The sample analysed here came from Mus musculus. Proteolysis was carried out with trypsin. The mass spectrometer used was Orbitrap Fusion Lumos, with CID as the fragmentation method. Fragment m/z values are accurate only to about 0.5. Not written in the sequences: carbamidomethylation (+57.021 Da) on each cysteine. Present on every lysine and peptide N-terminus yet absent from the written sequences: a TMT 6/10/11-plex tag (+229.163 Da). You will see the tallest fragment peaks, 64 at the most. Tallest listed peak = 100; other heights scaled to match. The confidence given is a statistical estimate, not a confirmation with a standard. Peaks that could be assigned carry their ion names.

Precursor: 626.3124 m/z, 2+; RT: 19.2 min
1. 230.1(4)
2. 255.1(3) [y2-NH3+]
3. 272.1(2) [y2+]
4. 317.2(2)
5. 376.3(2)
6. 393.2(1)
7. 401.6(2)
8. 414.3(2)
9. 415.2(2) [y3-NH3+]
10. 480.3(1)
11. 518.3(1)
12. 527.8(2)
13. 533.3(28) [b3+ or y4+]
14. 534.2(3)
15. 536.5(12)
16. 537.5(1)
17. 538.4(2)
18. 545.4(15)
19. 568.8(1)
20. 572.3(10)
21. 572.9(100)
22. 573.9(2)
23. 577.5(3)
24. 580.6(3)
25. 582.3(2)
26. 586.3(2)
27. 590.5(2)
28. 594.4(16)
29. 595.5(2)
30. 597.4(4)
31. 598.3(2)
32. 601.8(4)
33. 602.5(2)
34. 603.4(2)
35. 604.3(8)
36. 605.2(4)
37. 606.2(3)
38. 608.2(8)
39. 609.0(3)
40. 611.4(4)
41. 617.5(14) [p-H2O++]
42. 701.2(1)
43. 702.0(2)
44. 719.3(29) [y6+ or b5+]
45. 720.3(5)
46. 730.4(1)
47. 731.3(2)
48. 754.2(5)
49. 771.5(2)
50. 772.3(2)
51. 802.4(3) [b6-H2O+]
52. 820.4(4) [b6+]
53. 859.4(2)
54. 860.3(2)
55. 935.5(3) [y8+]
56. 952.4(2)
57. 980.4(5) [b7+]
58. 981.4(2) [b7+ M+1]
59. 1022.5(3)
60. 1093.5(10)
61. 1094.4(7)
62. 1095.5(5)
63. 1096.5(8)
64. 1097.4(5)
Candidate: STDSVTCPR (fairly high, 95%)
Modified residues: only the fixed ones
Elemental formula: C47[13C]4H87N14[15N]O19S
Theoretical neutral mass: 1250.6128 Da
Intensity explained: 24%
Bond coverage: 3 of 8
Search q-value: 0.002
Protein: CD177 antigen (Cd177, Q8R2S8)
Location: 717-725
Taxon: Mus musculus
Observed mass: 1250.610 Da